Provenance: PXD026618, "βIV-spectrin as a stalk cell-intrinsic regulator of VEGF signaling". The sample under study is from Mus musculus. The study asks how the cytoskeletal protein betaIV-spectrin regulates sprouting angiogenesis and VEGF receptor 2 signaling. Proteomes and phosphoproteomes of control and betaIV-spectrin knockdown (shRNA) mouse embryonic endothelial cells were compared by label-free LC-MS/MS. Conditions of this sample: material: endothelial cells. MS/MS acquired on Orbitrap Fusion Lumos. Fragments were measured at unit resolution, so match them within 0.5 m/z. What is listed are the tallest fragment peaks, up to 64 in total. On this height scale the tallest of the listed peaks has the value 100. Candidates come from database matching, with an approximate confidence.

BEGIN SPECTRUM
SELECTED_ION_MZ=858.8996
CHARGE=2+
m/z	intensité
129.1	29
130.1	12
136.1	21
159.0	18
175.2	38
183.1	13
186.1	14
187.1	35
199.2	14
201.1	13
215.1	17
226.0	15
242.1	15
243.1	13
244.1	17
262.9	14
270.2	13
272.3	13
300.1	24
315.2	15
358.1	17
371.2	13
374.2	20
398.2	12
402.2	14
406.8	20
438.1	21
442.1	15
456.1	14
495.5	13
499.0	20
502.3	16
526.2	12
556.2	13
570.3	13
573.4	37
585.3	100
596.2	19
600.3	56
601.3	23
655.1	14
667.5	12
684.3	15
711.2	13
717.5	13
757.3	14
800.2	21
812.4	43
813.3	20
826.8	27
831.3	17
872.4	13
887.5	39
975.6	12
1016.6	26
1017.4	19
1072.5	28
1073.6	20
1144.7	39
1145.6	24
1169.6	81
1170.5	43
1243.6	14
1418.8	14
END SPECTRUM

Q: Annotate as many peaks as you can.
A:
| m/z | ion |
|---|---|
| 136.1 | immonium Y |
| 159.0 | a2 |
| 175.2 | y1 |
| 187.1 | b2 |
| 402.2 | y3 |
| 406.8 | y7++ |
| 585.3 | y10++ |
| 600.3 | y5 |
| 601.3 | y5 isotope |
| 812.4 | y7 |
| 813.3 | y7 isotope |
| 975.6 | y8 |
| 1072.5 | y9 |
| 1073.6 | y9 isotope |
| 1169.6 | y10 |
| 1170.5 | y10 isotope |

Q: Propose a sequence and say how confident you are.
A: ADVDM[+15.9949]PPYPDTPVQR
Match confidence: high, 99%
Other possibilities: none

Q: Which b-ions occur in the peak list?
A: b2.

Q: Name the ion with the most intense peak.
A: The m/z 585.3 peak is y10++, meaning the last 10 residues (PPYPDTPVQR), charge 2+.